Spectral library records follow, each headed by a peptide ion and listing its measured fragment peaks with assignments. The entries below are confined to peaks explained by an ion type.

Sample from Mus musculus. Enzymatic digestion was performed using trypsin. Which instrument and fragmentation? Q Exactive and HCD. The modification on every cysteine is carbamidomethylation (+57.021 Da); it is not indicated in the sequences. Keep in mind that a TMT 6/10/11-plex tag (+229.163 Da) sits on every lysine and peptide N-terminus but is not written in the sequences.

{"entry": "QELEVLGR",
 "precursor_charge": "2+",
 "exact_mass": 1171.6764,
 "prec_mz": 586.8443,
 "peaks": {"941.548": [9, "b6"], "828.465": [40, "b5"], "815.461": [18, "y7"], "729.397": [88, "b4"], "686.418": [24, "y6"], "600.354": [23, "b3"], "487.271": [48, "b2"], "459.277": [9, "a2"], "444.292": [29, "y4"], "372.176": [8, "internal-ELE"], "358.228": [34, "b1"], "345.224": [9, "y3"], "330.233": [17, "a1"], "328.197": [13, "y3-NH3"], "232.140": [11, "y2"], "230.170": [100, "intact tag"], "215.113": [22, "y2-NH3"], "175.119": [84, "y1"], "158.092": [40, "y1-NH3"], "112.087": [22, "imm R-NH3"], "102.055": [25, "imm E"]}}
Assignment confidence: 99%

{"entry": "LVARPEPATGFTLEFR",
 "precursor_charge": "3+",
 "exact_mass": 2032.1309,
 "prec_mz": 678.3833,
 "peaks": {"1365.685": [17, "y12 M+1"], "1364.683": [14, "y12"], "1138.587": [37, "y10"], "970.497": [13, "y8"], "878.528": [14, "b6-NH3"], "869.449": [14, "y7"], "856.983": [16, "b14^2+ M+1"], "856.480": [10, "b14^2+"], "735.920": [28, "b12^2+ M+1"], "735.418": [24, "b12^2+"], "726.914": [15, "b12-H2O^2+ M+1"], "726.413": [11, "b12-H2O^2+"], "684.894": [15, "b11^2+"], "652.433": [35, "b4-NH3"], "611.360": [16, "b10^2+"], "513.360": [13, "b3"], "448.281": [26, "b6^2+"], "442.322": [29, "b2"], "375.247": [9, "b5-NH3^2+"], "343.254": [25, "b1"], "335.233": [21, "b4^2+"], "322.187": [100, "y2"], "315.259": [11, "a1"], "305.160": [20, "y2-NH3"], "230.170": [71, "intact tag"], "227.102": [14, "internal-PE"], "199.107": [10, "internal-PE-CO"], "175.119": [66, "y1"], "169.097": [10, "internal-PA"], "158.092": [26, "y1-NH3"], "141.102": [8, "internal-PA-CO"], "120.081": [70, "imm F"], "112.087": [18, "imm R-NH3"], "102.055": [10, "imm E"]}}
Assignment confidence: 99%

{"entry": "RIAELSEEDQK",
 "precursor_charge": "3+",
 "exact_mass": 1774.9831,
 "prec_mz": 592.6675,
 "peaks": {"1272.662": [16, "b9"], "1028.598": [10, "b7"], "1000.598": [13, "a7"], "964.476": [15, "y6"], "899.551": [8, "b6"], "882.522": [8, "b6-NH3"], "877.444": [11, "y5"], "812.517": [9, "b5"], "795.491": [14, "b5-NH3"], "748.403": [27, "y4"], "730.392": [11, "y4-H2O"], "700.862": [7, "b10^2+"], "699.434": [25, "b4"], "682.408": [43, "b4-NH3"], "671.439": [7, "a4"], "636.834": [64, "b9^2+"], "619.361": [42, "y3"], "586.664": [21, "parent-H2O^3+"], "579.321": [19, "b8^2+"], "553.365": [18, "b3-NH3"], "514.800": [42, "b7^2+"], "505.795": [8, "b7-H2O^2+"], "504.334": [79, "y2"], "487.307": [41, "y2-NH3"], "482.328": [11, "b2-NH3"], "450.279": [28, "b6^2+"], "441.273": [14, "b6-H2O^2+"], "406.762": [16, "b5^2+"], "386.272": [9, "b1"], "376.275": [93, "y1"], "350.221": [71, "b4^2+"], "244.157": [7, "y2-NH3^2+"], "230.170": [100, "intact tag"], "217.082": [15, "internal-SE"], "199.071": [7, "internal-SE-H2O"], "193.639": [13, "b1^2+"], "189.087": [11, "internal-SE-CO"], "102.055": [43, "imm E"], "101.071": [7, "imm Q"]}}
Assignment confidence: 99%

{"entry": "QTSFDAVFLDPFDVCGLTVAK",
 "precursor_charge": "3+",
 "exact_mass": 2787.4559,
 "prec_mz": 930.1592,
 "peaks": {"1353.689": [44, "b10"], "1238.658": [13, "b9"], "1125.577": [25, "b8"], "978.505": [74, "b7"], "977.568": [26, "y7"], "950.512": [10, "a7"], "879.440": [71, "b6"], "817.532": [22, "y6"], "808.403": [56, "b5"], "647.428": [47, "y4"], "546.381": [32, "y3"], "546.310": [12, "b3"], "475.182": [13, "internal-DPFD"], "459.274": [7, "b2"], "459.223": [10, "internal-PFDV"], "447.313": [100, "y2"], "376.275": [77, "y1"], "376.186": [10, "internal-FLD"], "360.155": [74, "internal-DPF"], "358.228": [14, "b1"], "245.129": [14, "internal-PF"], "230.170": [69, "intact tag"], "217.133": [18, "internal-PF-CO"], "213.087": [8, "internal-DP"], "185.092": [7, "internal-DP-CO"], "120.081": [94, "imm F"]}}
Assignment confidence: 99%